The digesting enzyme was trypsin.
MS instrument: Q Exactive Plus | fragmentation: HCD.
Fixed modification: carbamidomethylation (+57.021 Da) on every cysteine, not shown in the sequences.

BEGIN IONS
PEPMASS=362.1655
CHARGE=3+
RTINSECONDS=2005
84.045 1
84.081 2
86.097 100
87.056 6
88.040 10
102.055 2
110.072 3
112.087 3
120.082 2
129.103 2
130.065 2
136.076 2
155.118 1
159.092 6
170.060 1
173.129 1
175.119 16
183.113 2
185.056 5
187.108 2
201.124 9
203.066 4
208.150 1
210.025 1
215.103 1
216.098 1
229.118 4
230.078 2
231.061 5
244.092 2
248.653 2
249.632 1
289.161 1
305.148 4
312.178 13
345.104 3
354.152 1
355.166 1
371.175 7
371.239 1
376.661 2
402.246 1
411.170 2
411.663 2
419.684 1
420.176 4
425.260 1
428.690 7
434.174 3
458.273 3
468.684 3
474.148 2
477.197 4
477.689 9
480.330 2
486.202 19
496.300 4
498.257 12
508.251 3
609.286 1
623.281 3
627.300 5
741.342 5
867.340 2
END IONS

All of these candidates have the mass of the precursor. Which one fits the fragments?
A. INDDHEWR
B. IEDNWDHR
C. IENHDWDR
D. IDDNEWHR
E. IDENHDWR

Choice D (IDDNEWHR). Matched b and y ions: 3 for A, 3 for B, 2 for C, 10 for D and 4 for E.

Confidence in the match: 99%
Annotation:
| m/z | ion |
|---|---|
| 175.12 | y1 |
| 312.18 | y2 |
| 498.26 | y3 |
| 249.63 | y3++ |
| 627.30 | y4 |
| 741.34 | y5 |
| 371.18 | y5++ |
| 428.69 | y6++ |
| 486.20 | y7++ |
| 229.12 | b2 |
| 609.29 | y4-H2O |
| 305.15 | y4-H2O++ |
| 419.68 | y6-H2O++ |
| 420.18 | y6-NH3++ |
| 477.20 | y7-H2O++ |
| 477.69 | y7-NH3++ |
| 201.12 | a2 |
| 203.07 | int. DD-CO |
| 216.10 | int. NE-CO |
| 230.08 | int. DN |
| 231.06 | int. DD |
| 244.09 | int. NE |
| 345.10 | int. DDN |
| 474.15 | int. DDNE |
| 84.05 | imm(E-H2O) |
| 86.10 | imm(L/I) |
| 87.06 | imm(N) |
| 88.04 | imm(D) |
| 102.06 | imm(E) |
| 110.07 | imm(H) |
| 112.09 | imm(R-NH3) |
| 159.09 | imm(W) |